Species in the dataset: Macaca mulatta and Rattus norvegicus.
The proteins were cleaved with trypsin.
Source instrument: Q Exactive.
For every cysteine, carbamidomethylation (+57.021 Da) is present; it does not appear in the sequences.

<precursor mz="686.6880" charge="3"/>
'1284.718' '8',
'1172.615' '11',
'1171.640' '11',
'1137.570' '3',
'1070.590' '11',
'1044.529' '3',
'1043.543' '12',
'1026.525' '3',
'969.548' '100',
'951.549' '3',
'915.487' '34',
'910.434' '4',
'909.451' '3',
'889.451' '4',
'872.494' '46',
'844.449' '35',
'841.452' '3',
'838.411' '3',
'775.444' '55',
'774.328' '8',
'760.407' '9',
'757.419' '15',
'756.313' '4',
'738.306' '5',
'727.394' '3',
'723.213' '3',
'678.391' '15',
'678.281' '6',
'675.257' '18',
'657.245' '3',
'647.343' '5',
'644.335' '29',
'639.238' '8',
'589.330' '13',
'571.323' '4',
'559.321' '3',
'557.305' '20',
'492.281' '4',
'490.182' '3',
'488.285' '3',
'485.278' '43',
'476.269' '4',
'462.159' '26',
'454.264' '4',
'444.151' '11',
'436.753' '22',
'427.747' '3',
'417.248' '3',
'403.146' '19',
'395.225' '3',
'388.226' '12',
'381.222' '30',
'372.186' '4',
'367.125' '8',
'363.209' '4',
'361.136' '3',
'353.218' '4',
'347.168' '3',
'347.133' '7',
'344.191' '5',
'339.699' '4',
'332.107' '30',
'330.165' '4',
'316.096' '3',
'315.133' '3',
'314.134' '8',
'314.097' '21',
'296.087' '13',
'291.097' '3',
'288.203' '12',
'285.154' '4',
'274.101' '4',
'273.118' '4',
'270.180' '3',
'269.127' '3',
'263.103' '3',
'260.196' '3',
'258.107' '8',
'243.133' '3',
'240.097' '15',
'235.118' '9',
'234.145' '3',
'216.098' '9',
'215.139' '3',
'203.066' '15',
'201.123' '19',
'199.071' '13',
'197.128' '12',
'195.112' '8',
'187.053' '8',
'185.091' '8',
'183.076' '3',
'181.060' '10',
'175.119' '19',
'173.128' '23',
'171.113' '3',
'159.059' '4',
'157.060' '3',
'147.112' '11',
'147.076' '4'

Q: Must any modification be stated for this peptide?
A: Yes. Reportable: acetylation on the N-terminus.

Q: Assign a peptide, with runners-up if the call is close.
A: [Acetyl]-SSDASQGVITTPPPPSIPHK 99%

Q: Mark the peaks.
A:
969.548  y9+
775.444  y7+
872.494  y8+
485.278  y9++
381.222  y3+
332.107  b3+
173.128  SI-CO internal
436.753  y8++
314.097  b3-H2O+
403.146  b4+
201.123  SI internal
675.257  b7+
678.391  y6+
203.066  SD internal
589.330  PPPPSI internal
199.071  b2-H2O+
197.128  IT-H2O internal
388.226  y7++
1171.640  y11+
147.112  y1+
1070.590  y10+
235.118  PH internal
216.098  SQ internal
774.328  b8+
1284.718  y12+
185.091  PS internal
195.112  PP internal
274.101  SDA internal
372.186  SQGV internal
285.154  QGV internal
273.118  SQG internal
476.269  y9-H2O++
339.699  y6++
756.313  b8-H2O+
492.281  PPPSI internal
270.180  GVI internal
215.139  IT internal
395.225  PPSI internal
657.245  b7-H2O+
951.549  y9-H2O+
427.747  y8-H2O++
490.182  b5+
361.136  SDAS internal

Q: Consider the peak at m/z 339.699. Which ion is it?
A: The identity of the m/z 339.699 peak is y6++: the last 6 residues (PSIPHK), charge 2+.

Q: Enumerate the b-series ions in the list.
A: b3, b4, b5, b7 and b8.

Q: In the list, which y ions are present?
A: y1, y3, y6, y7, y8, y9, y10, y11 and y12.